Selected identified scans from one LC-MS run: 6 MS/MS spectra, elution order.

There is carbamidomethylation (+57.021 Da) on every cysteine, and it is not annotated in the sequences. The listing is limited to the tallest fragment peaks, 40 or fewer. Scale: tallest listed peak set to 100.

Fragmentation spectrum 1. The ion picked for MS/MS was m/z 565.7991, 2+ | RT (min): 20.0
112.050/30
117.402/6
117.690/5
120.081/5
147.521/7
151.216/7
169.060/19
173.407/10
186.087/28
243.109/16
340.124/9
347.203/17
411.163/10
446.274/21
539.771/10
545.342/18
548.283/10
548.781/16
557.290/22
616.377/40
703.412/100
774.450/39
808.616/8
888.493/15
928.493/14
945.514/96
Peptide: GQGNASAVVTAR
How sure: 0.99
Elemental formula: C45H79N17O17
Calculated monoisotopic mass: 1129.5840 Da
Order taken from the database: G1-Q2, T10-R12
Peak assignments:
y7 703.412
y10 945.514
y6 616.377
y8 774.450
b2 186.087
p-NH3++ 557.290
y4 446.274
b2-NH3 169.060
y5 545.342
y3 347.203
b3 243.109
y9 888.493
y10-NH3 928.493
b5-NH3 411.163
b4-NH3 340.124

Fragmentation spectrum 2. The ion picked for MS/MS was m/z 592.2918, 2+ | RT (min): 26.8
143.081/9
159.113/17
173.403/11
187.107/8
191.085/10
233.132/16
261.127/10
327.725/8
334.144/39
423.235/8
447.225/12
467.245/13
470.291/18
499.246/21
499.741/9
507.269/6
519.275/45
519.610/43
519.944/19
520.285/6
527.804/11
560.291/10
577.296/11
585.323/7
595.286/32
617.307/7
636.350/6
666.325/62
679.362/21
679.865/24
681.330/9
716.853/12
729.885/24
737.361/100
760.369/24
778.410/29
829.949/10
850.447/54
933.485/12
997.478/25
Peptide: SVM(+15.99)IAAGDTFR
How sure: 0.99
Elemental formula: C50H82N14O17S
Calculated monoisotopic mass: 1182.5703 Da
Order taken from the database: S1-V2, G7-D8, T9-R11
Peak assignments:
y7 737.361
y6 666.325
y8 850.447
b3 334.144
y5 595.286
y9 997.478
y9++ 499.246
a2 159.113
internal M(+15.99)I-CO 233.132
y9-CH4SO++ 467.245
y9-CH4SO 933.485
b4 447.225
p-CH4SO++ 560.291
internal M(+15.99)I 261.127
internal AA 143.081
y3 423.235
b2 187.107

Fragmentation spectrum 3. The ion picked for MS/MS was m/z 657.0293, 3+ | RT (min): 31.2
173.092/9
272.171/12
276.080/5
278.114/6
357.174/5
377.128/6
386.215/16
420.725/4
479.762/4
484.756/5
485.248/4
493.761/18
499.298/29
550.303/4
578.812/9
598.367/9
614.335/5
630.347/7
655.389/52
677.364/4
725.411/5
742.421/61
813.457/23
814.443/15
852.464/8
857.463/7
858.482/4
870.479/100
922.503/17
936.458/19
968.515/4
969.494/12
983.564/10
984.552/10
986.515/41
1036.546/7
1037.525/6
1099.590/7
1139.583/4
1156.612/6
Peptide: TASKLELNELGASGVLNPR
How sure: 0.99
Elemental formula: C84H145N25O29
Calculated monoisotopic mass: 1968.0640 Da
Order taken from the database: T1-A2, S3-E6, L7-E9, P18-R19
Peak assignments:
y9 870.479
y7 742.421
y6 655.389
b9 986.515
y4 499.298
y8 813.457
b9++ 493.761
y3 386.215
y2 272.171
b9-NH3 969.494
y10 983.564
b2 173.092
b11++ 578.812
y5 598.367
y9-H2O 852.464
b6 630.347
b10 1099.590
b11 1156.612
b9-H2O++ 484.756
b12++ 614.335
internal ELN 357.174
b8-NH3++ 420.725
b9-NH3++ 485.248
b10++ 550.303

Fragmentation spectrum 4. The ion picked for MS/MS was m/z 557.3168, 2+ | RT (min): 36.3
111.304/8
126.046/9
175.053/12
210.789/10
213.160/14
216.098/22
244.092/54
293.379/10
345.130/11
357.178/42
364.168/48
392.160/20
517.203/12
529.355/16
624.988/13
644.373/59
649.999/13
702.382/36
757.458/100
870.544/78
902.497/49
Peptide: NELLDAVLAR
How sure: 0.90
Elemental formula: C48H84N14O16
Calculated monoisotopic mass: 1112.6190 Da
Order taken from the database: N1-E2, D5-R10
Peak assignments:
y7 757.458
y8 870.544
y6 644.373
b2 244.092
b3 357.178
a2 216.098
internal VL 213.160

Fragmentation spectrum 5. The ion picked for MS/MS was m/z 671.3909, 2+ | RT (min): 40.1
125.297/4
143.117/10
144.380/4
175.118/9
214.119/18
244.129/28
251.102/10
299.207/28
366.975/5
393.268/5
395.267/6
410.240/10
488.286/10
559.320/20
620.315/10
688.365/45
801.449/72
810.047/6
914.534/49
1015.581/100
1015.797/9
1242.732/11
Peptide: VGGITLLEAAIER
How sure: 0.99
Elemental formula: C59H104N16O19
Calculated monoisotopic mass: 1340.7664 Da
Order taken from the database: V1-G3, A10-E12
Peak assignments:
y9 1015.581
y7 801.449
y8 914.534
y6 688.365
y5 559.320
b3 214.119
y4 488.286
b5-H2O 410.240
y1 175.118

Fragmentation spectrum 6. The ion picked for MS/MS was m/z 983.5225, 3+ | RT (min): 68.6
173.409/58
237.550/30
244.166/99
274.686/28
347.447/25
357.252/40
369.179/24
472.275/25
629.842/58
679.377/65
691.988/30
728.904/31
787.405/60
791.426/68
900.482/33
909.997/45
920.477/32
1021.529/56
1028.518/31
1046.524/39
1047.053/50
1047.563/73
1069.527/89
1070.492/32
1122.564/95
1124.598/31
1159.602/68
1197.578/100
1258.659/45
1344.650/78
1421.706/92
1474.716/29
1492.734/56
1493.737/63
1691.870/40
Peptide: VACETLLTTGLVVVAGEITTEGYVDIPK
How sure: 0.90
Elemental formula: C131H218N30O44S
Calculated monoisotopic mass: 2947.5464 Da
Order taken from the database: V1-L7, T8-G10, G16-I18, G22-V24, P27-K28
Peak assignments:
y2 244.166
y10 1122.564
y13 1421.706
y7 791.426
b11 1159.602
y14 iso1 1493.737
b7 787.405
y9 1021.529
y14 1492.734
b12 1258.659
y3 357.252
b10 1046.524
y8 920.477
b10-H2O 1028.518
y14-H2O 1474.716
y4 472.275

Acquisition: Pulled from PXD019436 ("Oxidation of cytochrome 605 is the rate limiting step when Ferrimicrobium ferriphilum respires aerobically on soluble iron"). The sample material stems from Ferrimicrobium acidiphilum DSM 19497. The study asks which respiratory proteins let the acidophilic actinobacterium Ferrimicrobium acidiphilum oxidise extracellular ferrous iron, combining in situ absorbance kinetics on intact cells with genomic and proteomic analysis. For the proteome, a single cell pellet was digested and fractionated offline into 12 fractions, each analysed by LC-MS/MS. Digestion enzyme: trypsin. Tandem mass spectra were obtained on Orbitrap Fusion by means of HCD fragmentation.